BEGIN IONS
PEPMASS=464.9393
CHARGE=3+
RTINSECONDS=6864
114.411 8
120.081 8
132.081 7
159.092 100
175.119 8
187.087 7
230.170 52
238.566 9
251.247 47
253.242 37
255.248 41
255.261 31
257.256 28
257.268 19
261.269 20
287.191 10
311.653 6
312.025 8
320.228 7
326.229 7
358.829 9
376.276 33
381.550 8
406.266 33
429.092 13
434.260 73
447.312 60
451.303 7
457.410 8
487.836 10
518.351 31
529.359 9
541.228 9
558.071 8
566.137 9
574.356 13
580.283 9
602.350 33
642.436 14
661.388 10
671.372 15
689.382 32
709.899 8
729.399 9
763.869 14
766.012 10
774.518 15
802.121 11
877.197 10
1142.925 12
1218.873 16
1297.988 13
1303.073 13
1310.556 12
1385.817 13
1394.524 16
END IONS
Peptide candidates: {"(+229.16)-GFPASWAAK(+229.16)": "99%"}
Theoretical neutral mass: 1391.7967 Da; Error: -0.5 ppm; Intensity explained: 47%; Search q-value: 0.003; Protein's organism: Cyprinodon variegatus; Stretches of unproven order: P3-A4
Marked peaks: 159.092 imm(W), 434.260 b2, 447.312 y2, 230.170 whole tag, 602.350 b4, 376.276 y1, 406.266 a2, 689.382 b5, 518.351 y3, 671.372 b5-18, 574.356 a4, 661.388 a5, 287.191 b1, 120.081 imm(F)

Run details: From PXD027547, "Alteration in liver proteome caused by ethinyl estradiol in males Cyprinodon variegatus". The sample was taken from Cyprinodon variegatus. Recorded for this sample: run type: fraction series; material: liver; sex: male; TMT mix: 5 ethinyl estradiol 100 ng/L pools and 5 solvent control (DMSO) pools; time: 7 days exposure. The enzyme used for digestion was trypsin. Instrument | LTQ Orbitrap Elite.